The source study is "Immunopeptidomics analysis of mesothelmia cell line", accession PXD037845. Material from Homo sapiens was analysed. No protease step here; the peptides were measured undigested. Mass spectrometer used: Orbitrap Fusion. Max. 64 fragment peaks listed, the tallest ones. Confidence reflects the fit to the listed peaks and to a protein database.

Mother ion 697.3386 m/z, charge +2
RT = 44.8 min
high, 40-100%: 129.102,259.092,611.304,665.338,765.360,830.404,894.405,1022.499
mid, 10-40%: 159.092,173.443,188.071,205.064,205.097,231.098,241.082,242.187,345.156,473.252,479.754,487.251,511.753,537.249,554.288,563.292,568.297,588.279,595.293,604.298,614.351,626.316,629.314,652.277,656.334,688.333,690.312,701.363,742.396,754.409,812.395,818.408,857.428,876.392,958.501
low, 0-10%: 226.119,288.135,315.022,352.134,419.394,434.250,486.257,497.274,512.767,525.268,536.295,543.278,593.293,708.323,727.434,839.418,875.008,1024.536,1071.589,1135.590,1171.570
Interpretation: EELKEIDKGM[Oxidation]W
Probability correct: 99%
Other contenders: none close
Monoisotopic mass: 1392.6595 Da
Mass error: +2.2 ppm
Intensity explained: 67%
Bond coverage: 8 of 10
From protein: Ubiquinol-cytochrome c reductase complex assembly factor 2 (UQCC2, Q9BRT2)
Organism: Homo sapiens
Observed mass: 1392.663 Da
Residues the ladder does not order: K8-G9
Marked peaks:
ion	m/z
y7+	894.405
b2+	259.092
y7-CH4SO+	830.404
p-CH4SO++	665.338
y6+	765.360
y8+	1022.499
b5-H2O+	611.304
a2+	231.098
y8-CH4SO+	958.501
y8++	511.753
y5+	652.277
b5+	629.314
int LK	242.187
b2-H2O+	241.082
y4+	537.249
y6-CH4SO+	701.363
y4-CH4SO+	473.252
y7-H2O+	876.392
y5-CH4SO+	588.279
y8-CH4SO++	479.754
y1+	205.097
p-H2O++	688.333
y9++	568.297
b10++	595.293
b6+	742.396
b7+	857.428
Imm-W	159.092
int GM[Oxidation]	205.064
y3-CH4SO+	345.156
y9-CH4SO++	536.295
y2+	352.134
y9-CH4SO+	1071.589
y9+	1135.590
b10-H2O+	1171.570
b9-H2O+	1024.536
int KEID	486.257
b9-H2O++	512.767
b7-H2O+	839.418
y2-CH4SO+	288.135